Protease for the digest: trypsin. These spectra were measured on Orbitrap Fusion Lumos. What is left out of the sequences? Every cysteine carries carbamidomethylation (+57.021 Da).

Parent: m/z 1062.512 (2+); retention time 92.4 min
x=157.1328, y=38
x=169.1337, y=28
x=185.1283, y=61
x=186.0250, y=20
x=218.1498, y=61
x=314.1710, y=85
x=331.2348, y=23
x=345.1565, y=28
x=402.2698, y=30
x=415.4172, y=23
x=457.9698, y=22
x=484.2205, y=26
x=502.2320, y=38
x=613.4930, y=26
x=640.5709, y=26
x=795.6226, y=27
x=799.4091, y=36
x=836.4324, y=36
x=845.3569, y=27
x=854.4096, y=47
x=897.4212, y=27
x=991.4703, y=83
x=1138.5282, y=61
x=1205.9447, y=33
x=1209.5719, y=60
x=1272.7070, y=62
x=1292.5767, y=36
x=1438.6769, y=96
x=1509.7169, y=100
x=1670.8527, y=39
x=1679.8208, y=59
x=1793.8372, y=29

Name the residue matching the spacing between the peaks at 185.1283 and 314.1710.
Gap of 129.0427 observed, consistent with residue mass 129.0426 for glutamate (E).

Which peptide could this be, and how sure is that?
1) LAEMGLATQAFHYCEAIAK, 0.99

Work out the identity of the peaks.
218.1498  y2
331.2348  y3
402.2698  y4
854.4096  y7
991.4703  y8
1138.5282  y9
1209.5719  y10
1438.6769  y12
1509.7169  y13
1679.8208  y15
185.1283  b2
314.1710  b3
502.2320  b5
1793.8372  y16-NH3
897.4212  y16-NH3^2
484.2205  b5-H2O
157.1328  a2

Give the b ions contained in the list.
b2, b3 and b5.